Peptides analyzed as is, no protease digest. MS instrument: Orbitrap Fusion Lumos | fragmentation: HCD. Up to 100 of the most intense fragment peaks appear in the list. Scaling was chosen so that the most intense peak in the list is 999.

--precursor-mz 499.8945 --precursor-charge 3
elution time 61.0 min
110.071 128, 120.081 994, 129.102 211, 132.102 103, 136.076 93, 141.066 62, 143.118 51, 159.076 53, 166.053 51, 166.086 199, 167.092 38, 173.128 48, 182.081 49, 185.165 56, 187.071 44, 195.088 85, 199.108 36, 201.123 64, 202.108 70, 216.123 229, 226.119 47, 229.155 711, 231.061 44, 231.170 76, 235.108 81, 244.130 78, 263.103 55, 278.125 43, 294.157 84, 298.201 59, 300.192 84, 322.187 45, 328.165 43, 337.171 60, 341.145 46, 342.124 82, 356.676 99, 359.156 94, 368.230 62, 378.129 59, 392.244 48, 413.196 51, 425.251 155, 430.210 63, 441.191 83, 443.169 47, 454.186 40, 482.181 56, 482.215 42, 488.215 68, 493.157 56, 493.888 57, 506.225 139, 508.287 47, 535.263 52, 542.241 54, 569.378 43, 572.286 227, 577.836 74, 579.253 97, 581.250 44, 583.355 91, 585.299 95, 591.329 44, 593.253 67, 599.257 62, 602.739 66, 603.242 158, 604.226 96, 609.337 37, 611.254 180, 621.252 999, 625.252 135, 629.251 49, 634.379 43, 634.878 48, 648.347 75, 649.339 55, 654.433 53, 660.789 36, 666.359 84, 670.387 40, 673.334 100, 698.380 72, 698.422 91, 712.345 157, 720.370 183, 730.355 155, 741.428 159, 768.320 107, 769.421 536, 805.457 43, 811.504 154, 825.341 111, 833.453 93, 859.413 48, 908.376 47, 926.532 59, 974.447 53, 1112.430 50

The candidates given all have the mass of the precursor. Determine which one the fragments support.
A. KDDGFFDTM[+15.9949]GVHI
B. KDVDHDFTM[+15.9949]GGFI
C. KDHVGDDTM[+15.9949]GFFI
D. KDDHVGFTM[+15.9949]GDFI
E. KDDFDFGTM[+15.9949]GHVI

E
The matched b and y ions number 9 for A, 2 for B, 2 for C, 3 for D and 14 for E.

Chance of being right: 0.99
Annotation: {"621.252": "b5", "120.081": "Imm-F", "572.286": "y5", "603.242": "b5-H2O", "712.345": "y7-H2O", "425.251": "y4", "730.355": "y7", "506.225": "b4", "625.252": "b11-H2O^2+", "110.071": "Imm-H", "825.341": "b7", "768.320": "b6", "132.102": "y1", "673.334": "y6", "356.676": "y7-H2O^2+", "604.226": "b5-NH3", "359.156": "b3", "195.088": "internal-GH", "666.359": "y7-CH4SO", "294.157": "internal-GHV", "441.191": "internal-M[+15.9949]GHV", "342.124": "internal-M[+15.9949]GH", "235.108": "internal-DF-CO", "244.130": "b2", "231.170": "y2", "488.215": "b4-H2O", "593.253": "a5", "430.210": "y8-H2O^2+", "368.230": "y3", "141.066": "internal-GT-H2O", "337.171": "y6^2+", "378.129": "internal-DDF", "493.888": "precursor-H2O^3+", "493.157": "internal-DDFD", "263.103": "internal-DF", "159.076": "internal-GT", "974.447": "y9-H2O", "1112.430": "b10-H2O", "859.413": "y8-H2O", "908.376": "b8-H2O", "443.169": "internal-TM[+15.9949]GH", "226.119": "b2-H2O", "508.287": "y5-CH4SO", "341.145": "b3-H2O", "231.061": "internal-DD", "328.165": "y6-H2O^2+", "167.092": "internal-GH-CO", "609.337": "y6-CH4SO"}